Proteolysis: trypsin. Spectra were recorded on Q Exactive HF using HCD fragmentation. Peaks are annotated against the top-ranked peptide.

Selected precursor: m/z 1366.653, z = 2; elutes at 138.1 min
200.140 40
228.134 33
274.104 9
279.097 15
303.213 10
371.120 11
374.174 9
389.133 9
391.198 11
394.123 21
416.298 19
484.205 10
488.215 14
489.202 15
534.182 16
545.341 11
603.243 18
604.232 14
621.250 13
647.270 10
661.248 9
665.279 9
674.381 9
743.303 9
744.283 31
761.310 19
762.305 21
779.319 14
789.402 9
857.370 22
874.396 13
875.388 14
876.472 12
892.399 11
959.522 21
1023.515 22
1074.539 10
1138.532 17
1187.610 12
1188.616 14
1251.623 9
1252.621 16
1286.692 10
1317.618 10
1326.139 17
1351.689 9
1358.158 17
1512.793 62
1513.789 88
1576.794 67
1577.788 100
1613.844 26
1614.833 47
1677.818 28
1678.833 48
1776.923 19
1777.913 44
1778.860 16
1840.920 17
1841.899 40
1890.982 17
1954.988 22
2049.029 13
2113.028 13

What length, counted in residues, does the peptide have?
23 residues long.

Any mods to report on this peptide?
Yes; oxidation on M16.

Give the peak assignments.
303.21 -> y2; 416.30 -> y3; 545.34 -> y4; 674.38 -> y5; 876.47 -> y7; 1023.52 -> y8; 1138.53 -> y9; 1251.62 -> y10; 1576.79 -> y13; 1677.82 -> y14; 1840.92 -> y15; 228.13 -> b2; 391.20 -> b3; 621.25 -> b5; 779.32 -> b7; 892.40 -> b8; 1074.54 -> y9-CH4SO; 1286.69 -> y11-CH4SO; 1512.79 -> y13-CH4SO; 1613.84 -> y14-CH4SO; 374.17 -> b3-NH3; 488.22 -> b4-H2O; 489.20 -> b4-NH3; 603.24 -> b5-H2O; 604.23 -> b5-NH3; 661.25 -> b6-NH3; 761.31 -> b7-H2O; 874.40 -> b8-H2O; 875.39 -> b8-NH3; 200.14 -> a2; 274.10 -> internal DGT; 389.13 -> internal DDGT; 394.12 -> internal YDD; 1513.79 -> y13-CH4SO M+1; 1577.79 -> y13 M+1; 1614.83 -> y14-CH4SO M+1; 1678.83 -> y14 M+1

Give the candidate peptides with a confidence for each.
QVYDDGTLYTPEVLDM(ox)TTEELRK (prob. 99%)

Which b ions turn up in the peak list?
b2, b3, b5, b7 and b8.